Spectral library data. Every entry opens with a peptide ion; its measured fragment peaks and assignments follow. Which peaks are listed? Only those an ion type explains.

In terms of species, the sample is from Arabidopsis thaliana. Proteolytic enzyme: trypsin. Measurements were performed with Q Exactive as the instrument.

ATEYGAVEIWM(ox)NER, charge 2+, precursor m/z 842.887
304.165 19 y2
418.200 11 y3
501.245 10 y4-CH4SO
504.203 6 b5-H2O
565.246 17 y4
575.248 13 b6-H2O
582.290 8 y9^2+
593.262 9 b6
687.320 25 y5-CH4SO
692.333 10 b7
751.320 45 y5
800.411 35 y6-CH4SO
864.404 35 y6
929.453 65 y7-CH4SO
993.450 98 y7
1028.520 54 y8-CH4SO
1092.517 62 y8
1099.554 29 y9-CH4SO
1156.576 88 y10-CH4SO
1163.556 30 y9
1220.575 100 y10
1319.644 45 y11-CH4SO
1383.641 42 y11
Reliability: 99%

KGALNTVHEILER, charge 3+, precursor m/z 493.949
398.721 50 y6^2+
411.237 14 b8^2+
417.253 16 y3
467.272 12 b5-NH3
475.759 14 b9^2+
488.275 40 precursor-NH3^3+
530.339 37 y4
555.800 17 y9^2+
567.318 10 b6-H2O
585.344 14 b6
612.346 14 y10^2+
659.378 68 y5
667.370 22 b7-NH3
676.373 60 y12^2+
684.411 18 b7
796.436 100 y6
895.500 27 y7
Reliability: 99%